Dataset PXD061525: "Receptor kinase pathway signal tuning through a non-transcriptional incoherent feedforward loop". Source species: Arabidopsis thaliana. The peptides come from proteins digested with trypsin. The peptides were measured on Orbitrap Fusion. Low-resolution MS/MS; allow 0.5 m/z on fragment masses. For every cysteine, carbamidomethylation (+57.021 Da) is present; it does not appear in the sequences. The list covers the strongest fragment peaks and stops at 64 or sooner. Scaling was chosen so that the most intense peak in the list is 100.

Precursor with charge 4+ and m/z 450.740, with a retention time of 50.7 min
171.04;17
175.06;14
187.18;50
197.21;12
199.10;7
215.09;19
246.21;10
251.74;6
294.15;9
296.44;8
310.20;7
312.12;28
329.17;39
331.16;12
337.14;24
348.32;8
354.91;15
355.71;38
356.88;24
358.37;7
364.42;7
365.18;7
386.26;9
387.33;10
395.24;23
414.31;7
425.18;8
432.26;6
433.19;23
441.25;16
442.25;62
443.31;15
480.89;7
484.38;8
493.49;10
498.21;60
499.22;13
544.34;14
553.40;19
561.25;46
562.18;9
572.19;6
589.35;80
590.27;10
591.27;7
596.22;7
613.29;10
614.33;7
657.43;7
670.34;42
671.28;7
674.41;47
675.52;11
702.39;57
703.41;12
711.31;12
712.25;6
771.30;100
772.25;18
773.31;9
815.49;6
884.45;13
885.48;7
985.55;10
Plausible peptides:
1. RGDLFLLTLTGDGEHR: 99%
Mods: none | Formula: C78H126N24O25 | Bonds covered: 12 of 15 | Residues the ladder does not order: R1-D3, E14-H15
What each peak is: y1+ at 175.06, b2-NH3+ at 197.21, y2-H2O+ at 294.15, y2+ or b3-NH3+ at 312.12, b3+ at 329.17, y7++ at 386.26, a4+ at 414.31, b4-NH3+ at 425.18, y3+ at 441.25, b4+ at 442.25, b4+ 13C at 443.31, y9-H2O++ at 484.38, y9++ at 493.49, y4+ at 498.21, y4+ 13C at 499.22, b5-NH3+ at 572.19, b5+ at 589.35, b5+ 13C at 590.27, y5-NH3+ at 596.22, y5+ at 613.29, y6+ at 670.34, y6+ 13C at 671.28, a6+ at 674.41, b6+ at 702.39, b6+ 13C at 703.41, y7+ at 771.30, y7+ 13C at 772.25, b7+ at 815.49, y8+ at 884.45, y8+ 13C at 885.48, y9+ at 985.55